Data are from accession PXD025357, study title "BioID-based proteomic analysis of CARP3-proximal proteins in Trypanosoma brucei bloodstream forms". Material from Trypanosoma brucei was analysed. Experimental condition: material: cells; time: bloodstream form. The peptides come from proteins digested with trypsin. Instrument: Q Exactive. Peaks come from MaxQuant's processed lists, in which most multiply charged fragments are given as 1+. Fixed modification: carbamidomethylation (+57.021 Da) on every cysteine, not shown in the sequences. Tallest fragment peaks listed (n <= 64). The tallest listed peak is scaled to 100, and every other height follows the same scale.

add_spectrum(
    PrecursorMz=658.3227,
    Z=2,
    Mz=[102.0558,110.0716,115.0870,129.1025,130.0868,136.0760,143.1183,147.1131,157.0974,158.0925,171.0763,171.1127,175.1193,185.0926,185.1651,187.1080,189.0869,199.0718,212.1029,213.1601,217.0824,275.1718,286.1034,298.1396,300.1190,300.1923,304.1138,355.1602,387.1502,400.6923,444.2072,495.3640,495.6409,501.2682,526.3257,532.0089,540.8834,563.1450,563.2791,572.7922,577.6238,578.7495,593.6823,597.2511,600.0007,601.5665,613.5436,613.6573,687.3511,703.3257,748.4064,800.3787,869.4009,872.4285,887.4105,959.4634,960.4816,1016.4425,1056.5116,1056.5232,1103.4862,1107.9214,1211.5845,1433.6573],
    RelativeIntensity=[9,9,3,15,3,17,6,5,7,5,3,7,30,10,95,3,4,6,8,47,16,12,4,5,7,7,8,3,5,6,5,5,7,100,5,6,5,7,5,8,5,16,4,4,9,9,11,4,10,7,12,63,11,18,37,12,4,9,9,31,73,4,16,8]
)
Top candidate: IVSESPSDPEAGK (prob. 0.99)
Chemical formula: C55H90N14O23
Matched intensity: 64%
From protein: Kinesin, putative (Tb06.26G9.930, Q587A5)
Protein's organism: Trypanosoma brucei
Precursor neutral mass: 1314.631 Da
Fragment annotation: Imm-E at 102.0558 | y1-H2O at 129.1025 | y1-NH3 at 130.0868 | y1 at 147.1131 | SP-CO internal at 157.0974 | SP internal at 185.0926 | a2 at 185.1651 | y2-NH3 at 187.1080 | SE-CO internal at 189.0869 | SE-H2O internal at 199.0718 | b2 at 213.1601 | SE internal at 217.0824 | y3 at 275.1718 | SES-H2O internal at 286.1034 | PEA internal at 298.1396 | PSD internal at 300.1190 | b3 at 300.1923 | SES internal at 304.1138 | PEAG internal at 355.1602 | SPSD internal at 387.1502 | y8++ at 400.6923 | y9++ at 444.2072 | y5 at 501.2682 | PSDPEA internal at 597.2511 | y7 at 703.3257 | y8 at 800.3787 | y9-H2O at 869.4009 | y9 at 887.4105 | y11 at 1103.4862